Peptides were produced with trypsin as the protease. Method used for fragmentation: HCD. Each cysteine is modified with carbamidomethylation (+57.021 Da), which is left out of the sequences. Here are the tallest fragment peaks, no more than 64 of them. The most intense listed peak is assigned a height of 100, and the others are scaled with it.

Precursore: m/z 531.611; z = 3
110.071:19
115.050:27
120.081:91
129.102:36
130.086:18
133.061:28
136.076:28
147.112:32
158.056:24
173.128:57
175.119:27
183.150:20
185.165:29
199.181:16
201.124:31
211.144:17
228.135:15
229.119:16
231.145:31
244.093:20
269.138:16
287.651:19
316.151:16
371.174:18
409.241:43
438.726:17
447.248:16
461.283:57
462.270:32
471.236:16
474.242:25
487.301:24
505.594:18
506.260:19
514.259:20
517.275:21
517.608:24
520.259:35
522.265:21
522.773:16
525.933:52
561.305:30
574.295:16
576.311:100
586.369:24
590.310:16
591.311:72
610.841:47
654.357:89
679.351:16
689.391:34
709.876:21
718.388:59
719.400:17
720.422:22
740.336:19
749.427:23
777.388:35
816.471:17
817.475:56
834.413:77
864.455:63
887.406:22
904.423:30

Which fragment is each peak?
y1 +K = 147.112, y4 +GTR = 461.283, y4(2+) = 231.145, y5 +D = 576.311, y6 +L = 689.391, y9(2+) +REF = 561.305, y10(2+) +V = 610.841, y11(2+) +S = 654.357, y12(2+) +Q = 718.388, b1 +[Carbamyl]-N = 158.056, b7 = 904.423, y1-18 = 129.102, y1-17 = 130.086, y12-17(2+) = 709.876, b6-17 = 740.336, b7-17 = 887.406, precursor-17(3+) = 525.933, immonium F = 120.081

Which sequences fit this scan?
[Carbamyl]-NQSVREFLDGTRK (0.99)

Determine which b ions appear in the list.
b1 and b7.